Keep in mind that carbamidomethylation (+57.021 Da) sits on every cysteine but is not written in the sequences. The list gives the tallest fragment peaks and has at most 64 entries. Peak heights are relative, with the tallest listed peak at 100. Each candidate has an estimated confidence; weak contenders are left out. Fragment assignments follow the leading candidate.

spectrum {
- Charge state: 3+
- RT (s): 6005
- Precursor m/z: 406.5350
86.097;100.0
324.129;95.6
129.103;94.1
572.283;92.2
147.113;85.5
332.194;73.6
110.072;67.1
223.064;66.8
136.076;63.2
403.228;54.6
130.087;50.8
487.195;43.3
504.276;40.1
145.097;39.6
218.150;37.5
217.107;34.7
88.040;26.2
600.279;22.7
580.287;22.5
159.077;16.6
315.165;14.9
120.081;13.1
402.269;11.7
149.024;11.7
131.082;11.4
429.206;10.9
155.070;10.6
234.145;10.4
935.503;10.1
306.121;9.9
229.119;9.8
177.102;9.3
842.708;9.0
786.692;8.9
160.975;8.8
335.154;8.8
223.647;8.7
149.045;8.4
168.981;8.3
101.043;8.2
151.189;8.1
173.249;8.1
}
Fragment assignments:
| m/z | ion |
|---|---|
| 86.097 | imm. L/I |
| 88.040 | a1+ |
| 110.072 | imm. H |
| 129.103 | y1-H2O+ |
| 130.087 | y1-NH3+ |
| 136.076 | imm. Y |
| 147.113 | y1+ |
| 159.077 | a2+ |
| 218.150 | y2+ |
| 306.121 | b3-H2O+ |
| 315.165 | y3-NH3+ |
| 324.129 | b3+ |
| 332.194 | y3+ |
| 403.228 | y4+ |
| 487.195 | b4+ |
| 504.276 | y5+ |
| 572.283 | a5+ |
| 600.279 | b5+ |
Top hit: DAHYLNTANAK (near certain)
Chemical formula: C52H80N16O18
Intensity explained: 73%
Cleavages seen: 8 of 10
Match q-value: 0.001
Observed mass: 1216.583 Da
Order not shown by the fragments: D1-H3

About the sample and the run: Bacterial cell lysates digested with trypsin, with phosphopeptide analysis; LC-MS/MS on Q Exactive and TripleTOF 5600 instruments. Sample conditions: organism: Helicobacter pylori. Digestion protease: trypsin.